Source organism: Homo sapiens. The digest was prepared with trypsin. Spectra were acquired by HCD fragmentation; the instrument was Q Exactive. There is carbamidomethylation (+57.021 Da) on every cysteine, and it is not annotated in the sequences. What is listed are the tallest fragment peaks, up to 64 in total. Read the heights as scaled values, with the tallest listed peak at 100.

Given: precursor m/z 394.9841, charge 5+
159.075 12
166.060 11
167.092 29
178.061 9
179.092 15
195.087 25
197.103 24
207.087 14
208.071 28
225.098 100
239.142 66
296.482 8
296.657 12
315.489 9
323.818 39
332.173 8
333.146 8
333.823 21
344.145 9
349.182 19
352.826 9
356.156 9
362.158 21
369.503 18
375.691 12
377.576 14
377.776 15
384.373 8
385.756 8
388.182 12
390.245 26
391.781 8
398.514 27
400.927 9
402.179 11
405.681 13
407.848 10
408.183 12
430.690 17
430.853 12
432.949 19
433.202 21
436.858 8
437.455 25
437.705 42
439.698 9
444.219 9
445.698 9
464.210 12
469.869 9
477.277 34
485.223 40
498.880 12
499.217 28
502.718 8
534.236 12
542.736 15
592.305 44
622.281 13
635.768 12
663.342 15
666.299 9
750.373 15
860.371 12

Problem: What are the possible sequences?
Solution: SHHEDRAGHGHSADSSRK
Estimated probability: 99%

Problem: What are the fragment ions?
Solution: 159.075 internal-SA, 167.092 internal-GH-CO, 195.087 internal-GH, 197.103 a2, 207.087 b2-H2O, 225.098 b2, 239.142 y4 2+, 296.482 y8 3+, 296.657 y5 2+, 315.489 y9 3+, 332.173 y6 2+, 344.145 b3-H2O, 362.158 b3, 375.691 y7 2+, 377.576 y17 5+, 377.776 y17 5+ isotope, 390.245 y3, 407.848 b11 3+, 408.183 b7-H2O 2+, 436.858 b12 3+, 444.219 y8 2+, 445.698 b8 2+, 477.277 y4, 498.880 b14 3+, 542.736 b10 2+, 592.305 y5, 663.342 y6, 750.373 y7